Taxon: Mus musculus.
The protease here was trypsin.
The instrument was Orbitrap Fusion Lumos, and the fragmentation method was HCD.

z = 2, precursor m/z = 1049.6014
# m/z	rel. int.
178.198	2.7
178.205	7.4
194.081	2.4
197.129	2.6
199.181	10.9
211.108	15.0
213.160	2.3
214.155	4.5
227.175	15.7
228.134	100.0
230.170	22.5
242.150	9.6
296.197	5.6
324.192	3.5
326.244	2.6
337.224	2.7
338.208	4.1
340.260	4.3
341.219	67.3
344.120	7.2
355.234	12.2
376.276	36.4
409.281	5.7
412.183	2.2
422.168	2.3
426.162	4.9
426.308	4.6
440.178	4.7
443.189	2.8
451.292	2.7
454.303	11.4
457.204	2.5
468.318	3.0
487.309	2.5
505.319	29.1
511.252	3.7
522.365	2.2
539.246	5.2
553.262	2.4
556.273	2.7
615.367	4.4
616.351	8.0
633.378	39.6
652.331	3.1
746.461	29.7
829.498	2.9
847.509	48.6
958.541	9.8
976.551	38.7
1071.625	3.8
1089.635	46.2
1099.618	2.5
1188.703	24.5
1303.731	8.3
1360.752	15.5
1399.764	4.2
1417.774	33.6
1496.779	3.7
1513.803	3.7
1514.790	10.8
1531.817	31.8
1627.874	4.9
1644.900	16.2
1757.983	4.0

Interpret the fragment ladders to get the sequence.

The precursor ion (m/z 1049.6014, charge 2+) has a neutral mass of 2097.188 Da.

y series | from C-terminus | start H2O + H+ (19.018):
y1 376.276: +357.258 = K(+229.16)
y2 505.319: +129.043 = E
y3 633.378: +128.059 = Q
y4 746.461: +113.083 = L/I
y5 847.509: +101.048 = T
y6 976.551: +129.042 = E
y7 1089.635: +113.084 = L/I
y8 1188.703: +99.068 = V
y9 1303.731: +115.028 = D
y10 1360.752: +57.021 = G
y11 1417.774: +57.022 = G
y12 1531.817: +114.043 = N
y13 1644.900: +113.083 = L/I
y14 1757.983: +113.083 = L/I
From the end of the y ladder to the whole peptide (MH+): 340.21 = an unassigned stretch

b ladder, read from the N-terminal end, beginning with a proton (1.007):
b2 228.134: +227.127 = a gap that may be A + R, or L/I + N, or Q + V (this step gives no order)
b3 341.219: +113.085 = L/I
b4 454.303: +113.084 = L/I

Together the steps give [227.127]LLLNGGDVLETLQEK[+229.1629], with each open stretch written as its mass. Leu and Ile weigh the same, so both are written L.

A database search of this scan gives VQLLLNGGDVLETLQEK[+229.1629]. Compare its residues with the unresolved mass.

227.127: VQ, 227.127 by calculation
Peptide mass: 2097.188 Da (calculated).

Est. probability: 0.99
Matched peaks: LL-CO internal at 199.181, b2-NH3 at 211.108, VL internal at 213.160, QL-CO internal at 214.155, LL internal at 227.175, b2 at 228.134, cleaved tag at 230.170, QL internal at 242.150, b3-NH3 at 324.192, LLL internal at 340.260, b3 at 341.219, NGGD internal at 344.120, QLL internal at 355.234, y1 at 376.276, a4 at 426.308, b4 at 454.303, QLLL internal at 468.318, y2-H2O at 487.309, y2 at 505.319, y3-H2O at 615.367, y3-NH3 at 616.351, y3 at 633.378, y4 at 746.461, y5-H2O at 829.498, y5 at 847.509, y6-H2O at 958.541, y6 at 976.551, y7-H2O at 1071.625, y7 at 1089.635, y8 at 1188.703, y9 at 1303.731, y10 at 1360.752, y11-H2O at 1399.764, y11 at 1417.774, y12-H2O at 1513.803, y12-NH3 at 1514.790, y12 at 1531.817, y13-NH3 at 1627.874, y13 at 1644.900, y14 at 1757.983